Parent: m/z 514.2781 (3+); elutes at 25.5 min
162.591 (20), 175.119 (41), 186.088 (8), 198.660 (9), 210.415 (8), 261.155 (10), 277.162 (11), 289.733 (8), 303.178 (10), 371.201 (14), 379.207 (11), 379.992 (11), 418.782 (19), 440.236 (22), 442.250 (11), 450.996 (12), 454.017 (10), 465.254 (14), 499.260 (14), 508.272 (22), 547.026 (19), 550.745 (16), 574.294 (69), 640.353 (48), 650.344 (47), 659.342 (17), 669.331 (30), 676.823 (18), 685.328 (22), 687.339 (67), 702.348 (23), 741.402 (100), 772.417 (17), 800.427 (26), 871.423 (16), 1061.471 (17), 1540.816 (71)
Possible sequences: {"NRVESTLTSLHQR": "99%"}
PTMs: none
Calculated monoisotopic mass: 1539.8118 Da
Mass error: +0.5 ppm
Share of listed intensity explained: 56%
Backbone bonds with an ion: 8 of 12
Source protein: Neuronal pentraxin-1-like (LOC113071789, A0A6P6MXU8)
Order not fixed by the main ion series: N1-E4, S5-T6
Fragment matches: {"175.12": "y1", "303.18": "y2", "440.24": "y3", "277.16": "y4++", "640.35": "y5", "741.40": "y6", "371.20": "y6++", "499.26": "b4", "687.34": "b6", "800.43": "b7", "669.33": "b6-H2O", "659.34": "a6", "508.27": "p-H2O+++", "1540.82": "p", "379.21": "int LHQ"}

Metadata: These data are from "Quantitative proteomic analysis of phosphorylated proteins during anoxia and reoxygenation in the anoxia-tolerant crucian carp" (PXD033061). This one is from Carassius carassius. Brain tissue lysed, acetone-precipitated, reduced, alkylated and trypsin-digested; phosphopeptides enriched on TiO2; nano-LC C18 50 cm, 180 min gradient; Q Exactive data-dependent top-10 HCD, label-free quantitation. Recorded for this sample: material: brain; extract: phosphopeptides (TiO2 enrichment). The proteins underwent trypsin digestion. Instrument used: Q Exactive.